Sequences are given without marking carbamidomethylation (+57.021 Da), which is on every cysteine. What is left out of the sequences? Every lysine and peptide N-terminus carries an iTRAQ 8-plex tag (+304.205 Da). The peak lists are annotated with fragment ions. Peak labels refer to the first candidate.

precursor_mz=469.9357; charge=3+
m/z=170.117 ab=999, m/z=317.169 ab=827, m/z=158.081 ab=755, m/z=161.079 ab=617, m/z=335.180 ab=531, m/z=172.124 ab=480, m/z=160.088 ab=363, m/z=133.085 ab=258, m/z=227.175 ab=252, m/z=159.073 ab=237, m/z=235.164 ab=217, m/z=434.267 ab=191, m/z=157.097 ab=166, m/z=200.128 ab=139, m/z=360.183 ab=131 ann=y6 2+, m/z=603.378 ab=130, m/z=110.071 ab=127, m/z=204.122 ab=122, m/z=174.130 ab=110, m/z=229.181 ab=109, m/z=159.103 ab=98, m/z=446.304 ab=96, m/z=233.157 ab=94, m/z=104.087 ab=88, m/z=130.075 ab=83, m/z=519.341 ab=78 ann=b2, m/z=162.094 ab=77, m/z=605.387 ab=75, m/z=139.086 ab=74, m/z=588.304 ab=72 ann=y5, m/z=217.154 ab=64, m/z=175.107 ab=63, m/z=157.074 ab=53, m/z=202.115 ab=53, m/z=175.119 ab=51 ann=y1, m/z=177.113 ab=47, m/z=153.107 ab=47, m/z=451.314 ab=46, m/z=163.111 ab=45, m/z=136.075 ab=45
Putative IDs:
  TLVAMGVQER (likely)
Measured neutral mass: 1406.785 Da

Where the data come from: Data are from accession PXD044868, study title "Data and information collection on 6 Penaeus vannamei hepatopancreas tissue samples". Taxon: Penaeus vannamei. Recorded for this sample: material: hepatopancreas; treatment: white spot syndrome virus infection; time: 12 h post infection. The peptides result from digestion with trypsin. Acquisition instrument: Q Exactive HF.